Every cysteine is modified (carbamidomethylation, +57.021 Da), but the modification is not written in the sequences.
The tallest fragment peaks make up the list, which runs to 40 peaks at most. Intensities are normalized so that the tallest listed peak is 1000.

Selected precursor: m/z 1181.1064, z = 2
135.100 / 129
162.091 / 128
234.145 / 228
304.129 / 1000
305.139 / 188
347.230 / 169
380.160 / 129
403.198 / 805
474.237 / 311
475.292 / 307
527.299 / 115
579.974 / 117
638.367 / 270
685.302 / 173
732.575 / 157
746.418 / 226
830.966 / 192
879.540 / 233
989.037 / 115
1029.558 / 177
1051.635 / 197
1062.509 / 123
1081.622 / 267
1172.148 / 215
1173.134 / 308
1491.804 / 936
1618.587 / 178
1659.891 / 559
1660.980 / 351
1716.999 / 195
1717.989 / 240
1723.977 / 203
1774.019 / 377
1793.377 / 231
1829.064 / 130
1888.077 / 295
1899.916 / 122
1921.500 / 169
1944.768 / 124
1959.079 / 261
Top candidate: (+42.01)-FNVANGGPAPDVVSDKIYQISK
Est. probability: 90%
Chemical formula: C106H165N27O34
Calculated mass: 2360.2012 Da
Precursor mass error: -1.3 ppm
Bond coverage: 9 of 21
Protein match: Phosphoglucomutase-like protein 5 (PGM5, Q15124)
Species: Homo sapiens
Order not shown by the fragments: F1-N2, N5-G7, P8-A9, P10-D15, K16-Y18, S21-K22
Explained peaks: 162.091 a1; 234.145 y2; 304.129 b2; 347.230 y3; 403.198 b3; 474.237 b4; 475.292 y4; 685.302 b7-NH3; 746.418 y13^2; 879.540 y7; 1029.558 y20^2; 1491.804 y13; 1659.891 y15

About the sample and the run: Source species: Homo sapiens. Digest: trypsin. Fragmentation by HCD.